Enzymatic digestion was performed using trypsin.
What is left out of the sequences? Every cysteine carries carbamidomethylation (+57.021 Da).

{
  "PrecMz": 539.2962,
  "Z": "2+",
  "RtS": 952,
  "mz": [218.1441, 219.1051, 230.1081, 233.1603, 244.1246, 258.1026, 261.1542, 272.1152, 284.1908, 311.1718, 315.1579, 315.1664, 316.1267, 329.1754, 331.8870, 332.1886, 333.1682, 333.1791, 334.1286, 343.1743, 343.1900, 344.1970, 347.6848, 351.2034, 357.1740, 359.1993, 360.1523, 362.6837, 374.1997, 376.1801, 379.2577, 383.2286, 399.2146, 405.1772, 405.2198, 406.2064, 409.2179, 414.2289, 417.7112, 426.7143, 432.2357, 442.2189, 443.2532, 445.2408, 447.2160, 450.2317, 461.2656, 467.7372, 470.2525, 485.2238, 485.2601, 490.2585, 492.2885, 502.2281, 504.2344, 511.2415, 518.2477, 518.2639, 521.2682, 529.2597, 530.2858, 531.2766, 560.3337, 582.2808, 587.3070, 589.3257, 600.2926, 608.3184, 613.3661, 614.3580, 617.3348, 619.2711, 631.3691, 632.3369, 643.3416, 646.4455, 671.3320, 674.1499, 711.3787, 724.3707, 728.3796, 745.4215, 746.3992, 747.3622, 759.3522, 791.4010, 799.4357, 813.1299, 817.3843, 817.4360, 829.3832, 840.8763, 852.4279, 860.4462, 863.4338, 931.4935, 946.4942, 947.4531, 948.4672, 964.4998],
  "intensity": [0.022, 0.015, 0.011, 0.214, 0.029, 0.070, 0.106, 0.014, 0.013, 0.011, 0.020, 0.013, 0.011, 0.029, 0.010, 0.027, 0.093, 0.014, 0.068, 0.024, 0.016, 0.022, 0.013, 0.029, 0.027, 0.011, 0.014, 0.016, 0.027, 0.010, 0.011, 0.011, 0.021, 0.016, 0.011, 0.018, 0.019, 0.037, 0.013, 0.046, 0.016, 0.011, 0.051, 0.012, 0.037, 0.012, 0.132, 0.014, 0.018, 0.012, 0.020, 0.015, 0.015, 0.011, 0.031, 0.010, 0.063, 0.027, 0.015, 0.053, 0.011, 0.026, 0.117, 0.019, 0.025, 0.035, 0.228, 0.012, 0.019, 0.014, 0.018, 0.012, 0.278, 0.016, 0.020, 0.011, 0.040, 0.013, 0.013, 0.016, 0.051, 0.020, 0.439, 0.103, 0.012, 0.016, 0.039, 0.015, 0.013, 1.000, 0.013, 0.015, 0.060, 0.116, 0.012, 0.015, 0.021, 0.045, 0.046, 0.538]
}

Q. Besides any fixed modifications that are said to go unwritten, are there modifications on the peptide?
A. No.

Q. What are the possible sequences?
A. LFADAVKDAK 0.99

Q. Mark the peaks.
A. 218.14 (y2); 233.16 (a2); 261.15 (b2); 315.17 (y3-H2O); 332.19 (b3); 333.18 (y3); 357.17 (int. ADAV); 405.18 (int. FADA); 409.22 (y8++); 414.23 (int. DAVK); 443.25 (y4-H2O); 447.22 (b4); 461.27 (y4); 518.26 (b5); 530.29 (precursor-H2O++); 560.33 (y5); 613.37 (y6-H2O); 614.36 (y6-NH3); 617.33 (b6); 631.37 (y6); 728.38 (y7-H2O); 745.42 (b7); 746.40 (y7); 799.44 (y8-H2O); 817.44 (y8); 860.45 (b8); 931.49 (b9); 946.49 (y9-H2O); 964.50 (y9)

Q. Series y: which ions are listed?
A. y2, y3, y4, y5, y6, y7, y8 and y9.